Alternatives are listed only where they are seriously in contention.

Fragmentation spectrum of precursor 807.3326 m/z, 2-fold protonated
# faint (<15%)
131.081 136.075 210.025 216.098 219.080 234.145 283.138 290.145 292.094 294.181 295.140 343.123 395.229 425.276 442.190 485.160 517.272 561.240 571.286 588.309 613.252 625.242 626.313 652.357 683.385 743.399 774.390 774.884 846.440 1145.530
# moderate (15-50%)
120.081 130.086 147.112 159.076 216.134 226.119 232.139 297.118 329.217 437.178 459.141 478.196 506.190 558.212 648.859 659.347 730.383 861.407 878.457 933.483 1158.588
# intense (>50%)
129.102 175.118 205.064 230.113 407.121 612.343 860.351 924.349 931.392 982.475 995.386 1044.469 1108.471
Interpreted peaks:
175.118	y1 +R
232.139	y2 +G
625.242	y5 +M[Oxidation]MD
924.349	y8 +PSD
995.386	y9 +A
1108.471	y10 +I
205.064	b2 +M[Oxidation]G
292.094	b3 +S
407.121	b4 +D
506.190	b5 +V
561.240	y5-CH4SO
860.351	y8-CH4SO
931.392	y9-CH4SO
1044.469	y10-CH4SO
343.123	b4-CH4SO
442.190	b5-CH4SO
626.313	b7-CH4SO
478.196	a5
What it could be:
- M[Oxidation]GSDVIAPSDM[Oxidation]MDGR	0.50
- M[Oxidation]GSDVIAPSDMM[Oxidation]DGR	0.50
The peaks do not settle the modification site.
Protein match: Delta-aminolevulinic acid dehydratase (PANT1444_LOCUS9313, A0A7S0EJM0) | Taxon: Phaeocystis antarctica

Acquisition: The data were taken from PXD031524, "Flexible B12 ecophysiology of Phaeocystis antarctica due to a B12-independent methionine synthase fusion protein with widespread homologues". The sample comes from Phaeocystis antarctica. Protease used: trypsin. Measured on Q Exactive.